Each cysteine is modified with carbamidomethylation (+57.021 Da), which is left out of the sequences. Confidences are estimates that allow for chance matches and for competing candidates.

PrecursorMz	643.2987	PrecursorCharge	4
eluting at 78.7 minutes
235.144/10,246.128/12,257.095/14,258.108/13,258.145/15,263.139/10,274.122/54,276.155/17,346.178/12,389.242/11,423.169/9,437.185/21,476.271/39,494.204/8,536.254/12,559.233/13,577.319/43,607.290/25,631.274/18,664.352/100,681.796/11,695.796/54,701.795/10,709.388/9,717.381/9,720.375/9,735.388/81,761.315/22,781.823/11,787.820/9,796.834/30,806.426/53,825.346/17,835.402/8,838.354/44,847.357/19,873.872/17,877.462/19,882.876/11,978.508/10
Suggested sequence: LCYVALDFEQEMATAAASTSLEK, carrying a sodium ion in place of a proton (+21.982 Da) at an undetermined site (0.90)
Protein match: Actin (PSYICH_LOCUS1990, A0A9P0G364)
Residues: 217-239
Species: Psylliodes chrysocephalus
Neutral mass: 2569.166 Da
Peak assignments:
664.352	y6
735.388	y7
274.122	b2
806.426	y8
577.319	y5
476.271	y4
607.290	b5
437.185	b3
877.462	y9
276.155	y2
258.145	y2-H2O
258.108	int. QE
246.128	a2
536.254	b4
389.242	y3
235.144	int. YV-CO
263.139	int. YV
978.508	y10
717.381	y7-H2O
423.169	int. CYV
720.375	b6
835.402	b7
494.204	int. CYVA

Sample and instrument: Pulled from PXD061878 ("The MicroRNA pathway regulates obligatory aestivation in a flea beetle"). Species sampled: Psylliodes chrysocephalus. Experimental condition: material: whole body, adult females (pool of 4). Digestion protease: trypsin. Fragmentation: HCD; instrument: Q Exactive.